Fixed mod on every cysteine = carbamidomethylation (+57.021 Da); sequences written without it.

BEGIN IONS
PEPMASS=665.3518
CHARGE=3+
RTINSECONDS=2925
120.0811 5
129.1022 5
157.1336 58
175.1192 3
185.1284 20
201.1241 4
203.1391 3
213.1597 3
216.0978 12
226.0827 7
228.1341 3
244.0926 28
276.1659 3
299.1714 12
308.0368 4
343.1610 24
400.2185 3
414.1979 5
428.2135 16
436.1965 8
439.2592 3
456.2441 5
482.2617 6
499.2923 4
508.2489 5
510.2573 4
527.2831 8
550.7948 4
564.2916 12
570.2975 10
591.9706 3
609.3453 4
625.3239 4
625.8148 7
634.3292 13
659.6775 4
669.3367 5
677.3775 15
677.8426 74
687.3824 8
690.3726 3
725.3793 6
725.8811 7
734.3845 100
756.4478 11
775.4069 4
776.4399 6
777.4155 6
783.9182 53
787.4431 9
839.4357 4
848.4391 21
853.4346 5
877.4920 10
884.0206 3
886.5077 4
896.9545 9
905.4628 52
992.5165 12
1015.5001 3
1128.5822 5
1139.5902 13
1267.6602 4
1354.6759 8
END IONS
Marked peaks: 120.0811 = immonium F, 157.1336 = a2, 175.1192 = y1, 185.1284 = b2, 201.1241 = int LS, 213.1597 = int VL, 216.0978 = int SQ, 226.0827 = int NE-H2O, 228.1341 = int IN, 244.0926 = int NE, 276.1659 = y2, 299.1714 = b3, 343.1610 = int NEV, 400.2185 = a4, 428.2135 = b4, 436.1965 = y3, 456.2441 = int INEV, 510.2573 = b5-NH3, 527.2831 = b5, 564.2916 = y4, 570.2975 = y9++, 625.3239 = y10-H2O++, 625.8148 = y10-NH3++, 634.3292 = y10++, 659.6775 = prec-NH3+++, 677.3775 = y5, 677.8426 = y11++, 725.3793 = y12-H2O++, 725.8811 = y12-H2O++ isotope, 734.3845 = y12++, 775.4069 = y13-NH3++, 776.4399 = y6, 783.9182 = y13++, 839.4357 = y14-H2O++, 848.4391 = y14++, 877.4920 = y7, 896.9545 = y15-NH3++, 905.4628 = y15++, 992.5165 = y8, 1139.5902 = y9, 1354.6759 = y11
Call: AINEVLSQFDTVIKCTR
Posterior probability: 0.99
Theoretical neutral mass: 1993.0303 Da
Precursor error: +1.7 ppm
Intensity explained: 85%
Backbone bonds with an ion: 15 of 16

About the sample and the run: Sample details: run type: standard. Acquired with HCD fragmentation. Origin: chemical peptide synthesis.